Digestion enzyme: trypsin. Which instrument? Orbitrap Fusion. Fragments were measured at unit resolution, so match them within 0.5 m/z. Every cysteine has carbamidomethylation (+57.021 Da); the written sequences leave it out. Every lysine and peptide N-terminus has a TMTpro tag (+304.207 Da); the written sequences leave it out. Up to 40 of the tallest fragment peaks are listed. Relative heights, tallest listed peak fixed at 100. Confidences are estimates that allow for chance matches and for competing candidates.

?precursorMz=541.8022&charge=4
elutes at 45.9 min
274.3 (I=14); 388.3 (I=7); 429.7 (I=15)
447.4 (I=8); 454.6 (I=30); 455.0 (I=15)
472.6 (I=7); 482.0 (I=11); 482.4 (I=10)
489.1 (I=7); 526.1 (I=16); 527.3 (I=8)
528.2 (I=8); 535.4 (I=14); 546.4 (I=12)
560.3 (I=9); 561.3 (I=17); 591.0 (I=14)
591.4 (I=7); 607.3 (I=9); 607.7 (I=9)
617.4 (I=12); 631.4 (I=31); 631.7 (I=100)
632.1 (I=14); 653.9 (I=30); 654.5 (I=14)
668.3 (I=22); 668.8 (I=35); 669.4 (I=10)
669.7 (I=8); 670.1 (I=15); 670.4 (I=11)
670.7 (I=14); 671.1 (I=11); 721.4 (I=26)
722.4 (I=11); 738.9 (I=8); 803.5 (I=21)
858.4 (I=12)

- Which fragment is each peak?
  561.3 -> y5, 721.4 -> y6, 858.4 -> y7, 429.7 -> y7 2+, 454.6 -> y9 3+, 738.9 -> y10 2+, 447.4 -> b2, 546.4 -> b3, 617.4 -> b4, 803.5 -> b6, 653.9 -> b8 2+

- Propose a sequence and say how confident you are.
  AAVAADAKHCSEIGR (99%)

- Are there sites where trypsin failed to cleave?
  1 altogether: after K8.